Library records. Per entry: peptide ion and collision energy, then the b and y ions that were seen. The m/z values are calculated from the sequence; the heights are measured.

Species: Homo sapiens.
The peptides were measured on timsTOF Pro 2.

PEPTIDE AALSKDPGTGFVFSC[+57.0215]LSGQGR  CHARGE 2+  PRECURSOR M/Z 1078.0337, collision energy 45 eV
417.220 220 y4
504.252 480 y5
586.320 460 b6
617.337 559 y6
683.372 699 b7
777.367 999 y7
1110.536 440 y10
1472.695 519 y14
1569.748 240 y15

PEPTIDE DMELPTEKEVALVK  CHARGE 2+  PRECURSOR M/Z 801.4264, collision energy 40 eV
246.181 803 y2
247.075 606 b2
359.265 404 y3
376.117 999 b3
430.302 248 y4
489.201 191 b4
529.371 150 y5
586.254 58 b5
658.413 439 y6
786.508 139 y7
915.551 64 y8
1016.599 58 y9
1073.482 144 b9
1113.651 525 y10
1172.550 237 b10
1226.735 115 y11
1243.588 69 b11
1355.778 277 y12
1356.672 214 b12
1455.740 266 b13

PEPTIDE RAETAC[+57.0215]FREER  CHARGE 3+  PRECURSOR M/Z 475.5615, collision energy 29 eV
357.188 734 b3
433.204 999 y3
448.706 428 y6++
529.273 714 b5
634.788 754 y10++
967.441 510 y7

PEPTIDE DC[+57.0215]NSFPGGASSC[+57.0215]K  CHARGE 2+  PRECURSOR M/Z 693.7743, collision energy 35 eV
276.065 724 b2
477.140 591 b4
624.208 102 b5
666.288 275 y7
763.340 999 y8

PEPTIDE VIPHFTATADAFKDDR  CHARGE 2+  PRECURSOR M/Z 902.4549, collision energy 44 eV
290.146 999 y2
310.213 438 b3
405.173 495 y3
447.271 200 b4
533.268 580 y4
594.340 647 b5
680.336 228 y5
695.388 285 b6
751.373 400 y6
866.400 352 y7
867.472 105 b8
937.437 533 y8
938.509 485 b9
1038.485 685 y9
1109.522 504 y10
1210.570 314 y11
1357.638 723 y12
1494.697 380 y13
1514.764 228 b14
1591.750 200 y14
1629.791 428 b15